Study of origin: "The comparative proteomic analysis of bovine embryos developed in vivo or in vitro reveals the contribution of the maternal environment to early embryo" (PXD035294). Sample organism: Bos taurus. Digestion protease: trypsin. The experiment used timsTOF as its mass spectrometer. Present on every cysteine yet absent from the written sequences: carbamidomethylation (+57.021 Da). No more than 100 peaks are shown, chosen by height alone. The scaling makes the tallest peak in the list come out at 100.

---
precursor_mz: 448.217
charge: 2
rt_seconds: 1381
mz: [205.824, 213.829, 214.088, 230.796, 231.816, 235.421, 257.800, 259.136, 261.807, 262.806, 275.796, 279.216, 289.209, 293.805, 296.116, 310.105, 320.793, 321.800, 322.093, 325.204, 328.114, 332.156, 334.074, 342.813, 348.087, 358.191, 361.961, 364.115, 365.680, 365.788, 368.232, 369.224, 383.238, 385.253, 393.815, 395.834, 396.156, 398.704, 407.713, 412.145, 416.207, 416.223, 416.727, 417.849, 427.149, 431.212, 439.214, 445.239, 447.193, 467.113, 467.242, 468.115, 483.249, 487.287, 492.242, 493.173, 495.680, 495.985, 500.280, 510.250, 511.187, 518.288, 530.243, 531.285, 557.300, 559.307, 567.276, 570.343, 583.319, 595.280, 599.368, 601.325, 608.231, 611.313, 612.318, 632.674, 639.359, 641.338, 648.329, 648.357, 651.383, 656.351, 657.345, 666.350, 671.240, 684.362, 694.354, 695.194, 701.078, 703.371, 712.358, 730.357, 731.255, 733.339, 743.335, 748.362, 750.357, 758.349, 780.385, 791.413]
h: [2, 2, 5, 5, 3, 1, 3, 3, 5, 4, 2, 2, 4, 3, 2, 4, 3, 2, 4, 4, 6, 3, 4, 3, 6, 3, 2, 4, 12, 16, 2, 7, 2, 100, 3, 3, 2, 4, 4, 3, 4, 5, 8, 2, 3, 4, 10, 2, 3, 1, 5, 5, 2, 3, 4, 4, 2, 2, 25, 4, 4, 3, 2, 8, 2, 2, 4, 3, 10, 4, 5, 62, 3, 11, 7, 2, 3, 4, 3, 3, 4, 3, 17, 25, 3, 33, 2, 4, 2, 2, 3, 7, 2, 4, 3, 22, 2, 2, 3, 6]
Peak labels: 385.25: y3 +PIR, 500.28: y4 +D, 601.33: y5 +T, 748.36: y6 +M(+15.99), 396.16: b3 +FM(+15.99)T, 511.19: b4 +D, 608.23: b5 +P, 483.25: y4-NH3, 583.32: y5-H2O, 684.36: y6-CH4SO, 730.36: y6-H2O, 365.68: y6-H2O^2, 332.16: b3-CH4SO, 493.17: b4-H2O, 439.21: p-H2O^2, 364.12: int(M(+15.99)TD)
Proposed peptide: FM(+15.99)TDPIR
P(correct): 0.99
Competing matches: none close
Molecular formula: C39H62N10O12S | Intensity explained: 47% | Backbone bonds with an ion: 5 of 6 | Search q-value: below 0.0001 | Source protein: Eukaryotic initiation factor 4A-III (EIF4A3, Q2NL22) | Species: Bos taurus | Observed mass: 894.419 Da